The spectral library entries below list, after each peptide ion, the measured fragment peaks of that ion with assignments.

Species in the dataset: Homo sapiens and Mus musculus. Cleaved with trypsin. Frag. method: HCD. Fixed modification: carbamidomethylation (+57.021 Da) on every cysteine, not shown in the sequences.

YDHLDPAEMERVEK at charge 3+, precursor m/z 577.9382
<pre>
136.076,10000 imm Y
544.773,9838 y9^2
147.113,7545 y1
110.071,7118 imm H
644.266,7106 b5
129.102,6955 y1-H2O
278.128,6781
920.451,5725 y7
130.086,5042 y1-NH3
791.406,4904 y6
485.243,4633 y12^3
416.155,4058 b3
991.490,2819 y8
366.177,2814 internal-DHL
727.364,2544 y12^2
568.292,2500
792.398,2437
812.366,2365 b7
854.437,2313
660.370,2309 y5
942.430,2229
1088.527,2195 y9
185.091,2145
253.092,2071 internal-DH
559.280,2043
120.080,2028
175.118,1949
626.251,1945 b5-H2O
602.286,1940 y10^2
396.204,1915 y6^2
261.154,1685
523.578,1656
619.315,1647
853.456,1641
145.096,1603
953.481,1596
837.463,1591
902.431,1585 y7-H2O
251.149,1576 internal-HL
836.447,1508
301.127,1474
371.163,1473 b6^2
941.394,1472 b8
251.101,1467 a2
741.317,1464 b6
317.121,1463
266.165,1448 y4^2
992.471,1438
852.457,1403
536.261,1393 y9-NH3^2
169.096,1392 internal-PA
663.303,1371
201.122,1355
658.827,1309 y11^2
939.441,1279
258.143,1273 y2-H2O
223.155,1203 internal-HL-CO
486.761,1199
685.381,1181
654.304,1169
141.102,1162 internal-PA-CO
774.375,1122 y6-NH3
1203.556,1115 y10
572.266,1111 precursor-NH3^3
</pre>
Match confidence: very strong

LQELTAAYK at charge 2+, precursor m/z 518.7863
<pre>
795.427,10000 y7
131.118,7070
242.149,4832 b2
906.457,4069 y8-NH3
110.071,3410
453.239,3189 y8-H2O^2
147.112,3061 y1
310.176,3010 y2
666.380,2903 y6
553.299,2744 y5
129.102,2713 y1-H2O
225.123,2396 b2-NH3
185.165,1873
923.490,1749 y8
452.253,1733 y4
381.214,1711 y3
130.086,1357 y1-NH3
777.412,1296 y7-H2O
837.425,1065
136.076,1035 imm Y
486.258,1035
397.209,1025
175.118,933
468.240,839
371.195,837 b3
208.096,682
129.066,666
244.129,665 internal-TAA
597.293,659
120.081,654
631.309,586
215.140,574 internal-LT
508.235,571
212.104,563
131.129,561
197.128,541 internal-LT-H2O
258.108,518 internal-QE
500.305,518
458.261,514
379.202,510
467.738,498
326.173,497
143.118,475
838.440,460
355.163,459
214.156,457 a2
501.276,452
888.443,445
173.093,409 internal-TA
179.727,398
288.759,371
</pre>
Match confidence: very strong

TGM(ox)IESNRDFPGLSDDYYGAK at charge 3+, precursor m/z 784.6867
<pre>
967.433,10000 y17^2
1023.976,7903 y18^2
306.112,6424 b3
918.382,6292 y8
1185.539,6286 y11
902.912,6115 y16^2
1088.494,3495 y10
1167.523,3492 b10
763.354,3176 precursor-CH4SO^3
593.275,3131 y11^2
120.081,2688 imm F
136.076,2574 imm Y
275.172,2269 y3
601.298,2133 y5
147.113,2127 y1
958.424,2096 y17-H2O^2
159.077,2045 b2
716.327,2033 y6
438.234,2022 y4
129.103,2001 y1-H2O
910.931,1762
1020.450,1647 b9
761.366,1502
155.082,1488 internal-PG
110.072,1452
817.902,1426
218.151,1370 y2
757.356,1345
1103.505,1299
831.348,1273 y7
859.405,1258 y15^2
233.133,1200
1031.465,1199 y9
570.255,1188
1015.479,1147
130.086,1133 y1-NH3
369.178,1013
391.201,995 a4
585.253,980 internal-PGLSDD
778.018,946
1066.499,938
1097.492,933 y19^2
956.453,928
419.196,919 b4
776.371,910
1139.528,895
1022.461,883
510.724,872 b9^2
832.395,871
767.362,796
1053.509,796
1333.606,784 y12+i
169.134,781
779.351,779
1054.495,767
552.259,766
1560.836,766
749.319,748 b7
1332.611,748 y12
205.065,741 internal-GM(ox)
124.040,740
2116.508,737
602.266,733
262.136,710
</pre>
Match confidence: very strong

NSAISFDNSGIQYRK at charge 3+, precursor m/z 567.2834
<pre>
657.825,10000 y11^2
203.103,9517
734.330,7983
202.082,7051 b2
215.139,5234
1080.542,5103 y9
147.113,4946 y1
736.892,4893
207.112,4609 internal-SF-CO
174.087,4536 a2
273.119,4453 b3
129.102,4258 y1-H2O
764.444,4192 y6
614.308,3945 y10^2
594.338,3762 y4
965.516,3518 y8
231.097,3401
851.474,3250 y7
1314.647,3088 y11
120.081,3062 imm F
714.368,3020 y12^2
889.495,2856
157.061,2786
540.778,2559 y9^2
157.134,2529 internal-AI-CO
1062.457,2471
173.129,2418 internal-IS-CO
110.071,2411
749.879,2378 y13^2
130.086,2334 y1-NH3
533.291,2118
1193.499,2050
717.429,1946
1063.488,1918
140.070,1915
798.854,1881
129.066,1838
255.109,1733 b3-H2O
1227.599,1672
201.123,1660 internal-IS
136.075,1653 imm Y
604.330,1648
185.092,1633
483.263,1600 y8^2
326.172,1541
604.794,1534
256.093,1494 b3-NH3
184.072,1486 b2-H2O
672.429,1449
258.145,1448 internal-SGI
792.402,1414
235.109,1412 internal-SF
605.307,1342 y10-H2O^2
115.050,1333
577.335,1331
159.077,1317 internal-SA
539.263,1292
563.287,1272
175.119,1268
168.065,1240
801.428,1224
1321.555,1181
705.835,1138
185.129,1137 internal-AI
</pre>
Match confidence: very strong

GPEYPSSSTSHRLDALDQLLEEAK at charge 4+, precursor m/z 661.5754
<pre>
120.081,10000
733.377,8806 y20^3+i
233.165,7563
284.124,5835 b3
127.086,5660 a2
155.081,5495 b2
787.367,5362
733.040,5314 y20^3
136.076,5244 imm Y
129.102,4807 y1-H2O
147.114,4186 y1
589.320,3764 y5
110.071,3691 imm H
261.160,3091
702.406,3049 y6
177.102,2814
218.150,2506 y2
860.419,2491
907.428,2405 b17^2
130.087,2400 y1-NH3
650.291,2370
727.363,2351
1050.536,2277 y19^2
786.878,2215
684.346,2143
175.119,2108
1013.449,2097
199.181,2069
748.358,2066
262.119,2043
1099.550,2043
791.379,2025
869.445,2014 y15^2
419.191,1989
787.724,1915
935.456,1912
1007.009,1877 y18^2
187.145,1803
945.486,1796 y8
394.180,1793
919.978,1788 y16^2
916.420,1757
738.838,1746
830.424,1734 y22^3
789.376,1719
612.362,1713
476.234,1696 y4
971.454,1686 b18^2
964.457,1663
157.098,1618
680.300,1598
773.376,1592
884.442,1588
265.117,1561
861.407,1561
870.429,1484
811.413,1471
967.466,1464
889.393,1452
934.457,1452
963.492,1440 y17^2
890.412,1427
1099.089,1411
677.347,1386
</pre>
Match confidence: very strong

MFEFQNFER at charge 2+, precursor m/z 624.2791
<pre>
969.442,10000 y7
251.121,8989 a2
840.400,7261 y6
120.081,4453 imm F
1116.509,3689 y8
693.332,2756 y5
175.119,2424 y1
279.116,2393 b2
206.100,2246
565.273,1877 y4
195.089,1497
1051.597,1227
788.377,1222
408.158,1215 b3
951.429,1145 y7-H2O
249.124,1127 internal-FE-CO
277.118,1125 internal-FE
110.071,945
136.075,873
246.155,867
129.102,861
641.303,818
964.562,768
173.128,760
169.134,743
1132.510,689
233.165,677
768.535,674
874.415,666
916.434,654
704.417,648
952.414,610 y7-NH3
451.232,598 y3
730.851,579
676.303,578 y5-NH3
201.124,569
147.113,559
817.496,543
724.378,540
231.113,527
130.086,513
167.095,510
282.119,470
304.162,469 y2
159.092,446
178.061,439
217.081,435
873.916,421
956.630,414
183.113,411
261.160,395
132.081,394
1068.513,390
130.066,384
645.312,381
852.434,378
276.134,378 internal-FQ
197.128,377
548.245,361 y4-NH3
129.066,348
730.349,347
605.821,345
215.139,344
264.109,343
</pre>
Match confidence: very strong